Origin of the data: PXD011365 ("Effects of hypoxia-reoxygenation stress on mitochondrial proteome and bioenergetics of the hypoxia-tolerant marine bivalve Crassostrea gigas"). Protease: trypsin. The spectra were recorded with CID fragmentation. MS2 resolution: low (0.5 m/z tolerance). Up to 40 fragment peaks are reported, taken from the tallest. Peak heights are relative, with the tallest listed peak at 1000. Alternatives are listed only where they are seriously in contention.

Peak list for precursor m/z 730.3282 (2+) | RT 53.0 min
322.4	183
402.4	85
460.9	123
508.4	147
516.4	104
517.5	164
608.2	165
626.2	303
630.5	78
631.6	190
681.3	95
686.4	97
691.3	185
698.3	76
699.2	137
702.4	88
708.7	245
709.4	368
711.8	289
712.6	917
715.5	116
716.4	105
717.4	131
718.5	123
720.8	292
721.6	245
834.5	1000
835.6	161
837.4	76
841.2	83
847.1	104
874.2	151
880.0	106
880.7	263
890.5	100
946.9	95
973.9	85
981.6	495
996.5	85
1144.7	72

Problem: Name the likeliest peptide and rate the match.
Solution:
* EADYFTPQGEFR | 0.99

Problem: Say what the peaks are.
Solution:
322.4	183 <y2+>
402.4	85 <none>
460.9	123 <none>
508.4	147 <y4+>
516.4	104 <none>
517.5	164 <none>
608.2	165 <none>
626.2	303 <b5+>
630.5	78 <y10++>
631.6	190 <none>
681.3	95 <none>
686.4	97 <none>
691.3	185 <none>
698.3	76 <none>
699.2	137 <none>
702.4	88 <none>
708.7	245 <none>
709.4	368 <b6-H2O+>
711.8	289 <none>
712.6	917 <none>
715.5	116 <none>
716.4	105 <none>
717.4	131 <none>
718.5	123 <none>
720.8	292 <none>
721.6	245 <none>
834.5	1000 <y7+>
835.6	161 <y7+ isotope>
837.4	76 <none>
841.2	83 <none>
847.1	104 <none>
874.2	151 <none>
880.0	106 <none>
880.7	263 <none>
890.5	100 <none>
946.9	95 <none>
973.9	85 <none>
981.6	495 <y8+>
996.5	85 <none>
1144.7	72 <y9+>

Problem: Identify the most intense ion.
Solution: m/z 834.5 is y7+: the last 7 residues (TPQGEFR), charge 1+.

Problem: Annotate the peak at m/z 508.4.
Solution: The peak at m/z 508.4 is the ion y4+, which here means the last 4 residues (GEFR), charge 1+.